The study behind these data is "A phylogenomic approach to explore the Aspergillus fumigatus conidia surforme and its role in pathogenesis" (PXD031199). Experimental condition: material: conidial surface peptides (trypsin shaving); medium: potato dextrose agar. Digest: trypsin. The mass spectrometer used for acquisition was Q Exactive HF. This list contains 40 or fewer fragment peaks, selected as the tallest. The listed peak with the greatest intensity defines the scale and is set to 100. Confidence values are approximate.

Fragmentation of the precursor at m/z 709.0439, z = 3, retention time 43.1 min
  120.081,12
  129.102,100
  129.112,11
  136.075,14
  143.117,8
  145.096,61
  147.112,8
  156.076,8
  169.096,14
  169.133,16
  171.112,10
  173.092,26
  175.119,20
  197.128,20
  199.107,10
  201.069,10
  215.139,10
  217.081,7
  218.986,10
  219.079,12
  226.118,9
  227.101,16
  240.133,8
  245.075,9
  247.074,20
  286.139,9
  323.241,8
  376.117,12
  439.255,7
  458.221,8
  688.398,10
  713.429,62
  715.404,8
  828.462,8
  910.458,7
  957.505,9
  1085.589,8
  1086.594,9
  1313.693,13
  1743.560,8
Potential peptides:
  TADGSAPVIEVKEDPELAKR	0.90
Intensity explained: 37%
Measured neutral mass: 2124.110 Da
Order not shown by the fragments: T1-A2, D3-I9, E10-V11, P15-K19
Peak annotations: 129.112 immonium R; 145.096 a2; 173.092 b2; 175.119 y1; 439.255 internal-PVIE; 713.429 y6; 828.462 y7; 957.505 y8; 1085.589 y9; 1086.594 y9 iso1; 1313.693 y11